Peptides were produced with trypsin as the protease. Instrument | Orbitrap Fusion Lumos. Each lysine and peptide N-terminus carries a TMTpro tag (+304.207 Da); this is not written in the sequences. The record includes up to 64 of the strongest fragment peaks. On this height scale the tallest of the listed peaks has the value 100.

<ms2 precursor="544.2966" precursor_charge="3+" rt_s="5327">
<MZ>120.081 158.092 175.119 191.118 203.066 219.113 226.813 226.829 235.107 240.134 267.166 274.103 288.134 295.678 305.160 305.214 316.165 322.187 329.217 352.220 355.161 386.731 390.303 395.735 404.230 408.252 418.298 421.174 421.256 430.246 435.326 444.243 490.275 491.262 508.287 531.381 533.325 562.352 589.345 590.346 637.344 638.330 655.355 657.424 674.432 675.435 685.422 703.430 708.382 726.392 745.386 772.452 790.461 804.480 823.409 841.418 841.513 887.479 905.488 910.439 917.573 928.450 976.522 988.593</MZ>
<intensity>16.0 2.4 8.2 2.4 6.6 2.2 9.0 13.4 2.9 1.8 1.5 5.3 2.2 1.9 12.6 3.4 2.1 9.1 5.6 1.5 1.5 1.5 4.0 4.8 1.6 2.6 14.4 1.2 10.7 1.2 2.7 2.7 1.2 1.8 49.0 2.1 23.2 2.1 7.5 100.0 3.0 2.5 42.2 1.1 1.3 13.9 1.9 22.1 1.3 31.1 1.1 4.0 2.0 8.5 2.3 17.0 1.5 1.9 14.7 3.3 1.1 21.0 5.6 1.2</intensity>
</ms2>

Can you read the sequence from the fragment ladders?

The precursor ion at m/z 544.2966 carries charge 3+, so its neutral mass is 1629.868 Da.

y series, read from the C-terminus, beginning at water plus a proton (19.018):
y1 175.119: +156.101 = R
y2 322.187: +147.068 = F
y3 421.256: +99.069 = V
y4 508.287: +87.031 = S
y5 655.355: +147.068 = F
y6 726.392: +71.037 = A
y7 841.418: +115.026 = D
y8 928.450: +87.032 = S
Beyond the last y ion, up to the whole peptide (MH+): 702.43 = an open gap

Reading the b ions from the N-terminus, with a proton (1.007) as the start:
b1 418.298: +417.291 = L/I with the terminal +304.21
b2 533.325: +115.027 = D
b3 590.346: +57.021 = G
b4 703.430: +113.084 = L/I
b5 790.461: +87.031 = S
b6 905.488: +115.027 = D
b7 976.522: +71.034 = A

The spectrum is assigned to LDGLSDAFSVFR, calculated mass 1629.869 Da. These steps cannot tell L from I.

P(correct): 0.99
Peak assignments:
120.081	imm F
158.092	y1-NH3
175.119	y1
191.118	internal AF-CO
203.066	internal SD
219.113	internal AF
235.107	internal FS
274.103	internal SDA
305.160	y2-NH3
305.214	intact tag
322.187	y2
390.303	a1
404.230	y3-NH3
418.298	b1
421.174	internal SDAF
421.256	y3
490.275	y4-H2O
491.262	y4-NH3
508.287	y4
533.325	b2
562.352	a3
590.346	b3
637.344	y5-H2O
638.330	y5-NH3
655.355	y5
675.435	a4
685.422	b4-H2O
703.430	b4
708.382	y6-H2O
726.392	y6
772.452	b5-H2O
790.461	b5
823.409	y7-H2O
841.418	y7
887.479	b6-H2O
905.488	b6
910.439	y8-H2O
928.450	y8
976.522	b7